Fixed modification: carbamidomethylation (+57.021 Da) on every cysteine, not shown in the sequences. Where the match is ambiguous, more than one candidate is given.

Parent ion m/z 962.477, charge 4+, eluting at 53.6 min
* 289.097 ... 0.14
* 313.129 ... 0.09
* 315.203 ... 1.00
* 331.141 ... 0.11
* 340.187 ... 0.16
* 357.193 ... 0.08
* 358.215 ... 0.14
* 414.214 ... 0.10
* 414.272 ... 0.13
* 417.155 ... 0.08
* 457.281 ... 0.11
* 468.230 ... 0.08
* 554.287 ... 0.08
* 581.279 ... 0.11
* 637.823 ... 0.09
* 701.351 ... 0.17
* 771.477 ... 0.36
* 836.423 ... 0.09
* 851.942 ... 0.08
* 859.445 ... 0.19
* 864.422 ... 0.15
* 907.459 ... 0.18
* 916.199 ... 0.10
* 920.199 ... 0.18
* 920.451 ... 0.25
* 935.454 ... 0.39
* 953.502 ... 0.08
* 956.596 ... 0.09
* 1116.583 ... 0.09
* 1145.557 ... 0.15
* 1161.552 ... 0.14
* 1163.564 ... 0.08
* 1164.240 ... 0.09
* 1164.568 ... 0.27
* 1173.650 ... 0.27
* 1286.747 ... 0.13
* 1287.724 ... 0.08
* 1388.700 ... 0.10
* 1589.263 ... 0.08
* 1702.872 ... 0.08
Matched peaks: {"315.203": "y3", "414.272": "y4", "771.477": "y7", "956.596": "y9", "1173.650": "y11", "1702.872": "y15", "851.942": "y15²⁺", "1164.240": "y31³⁺", "357.193": "b3", "414.214": "b4", "313.129": "int(WGS-H2O)", "331.141": "int(WGS)", "358.215": "int(PIF)", "417.155": "int(CQQ)", "457.281": "int(AKKE)", "1164.568": "y31³⁺ M+1"}
Candidate sequences:
- GIWGSVCDDGWAKKEEQVVCQQLGCGKPIFVPAK | fairly high, 90%
Modified residues: only the fixed ones; Formula: C170H264N46O50S3; Theoretical neutral mass: 3845.8692 Da; Matched intensity: 48%; Bond coverage: 8 of 33; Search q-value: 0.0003; Protein: CD5 molecule like (CD5L, A6QNW7); Protein positions: 362-395; Stretches of unproven order: G1-W3, S5-V19, C20-L23, G24-C25, G26-K27, P28-F30, P32-K34

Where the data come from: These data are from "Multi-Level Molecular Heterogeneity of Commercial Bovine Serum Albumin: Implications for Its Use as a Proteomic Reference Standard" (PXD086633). Species sampled: Bos taurus. Conditions of this sample: material: commercial serum albumin preparation; commercial source: Merck-Sigma; extract: reduced, carbamidomethylated, trypsin digest. Protease: trypsin. The fragmentation method was HCD, and the measurements were made on Q Exactive.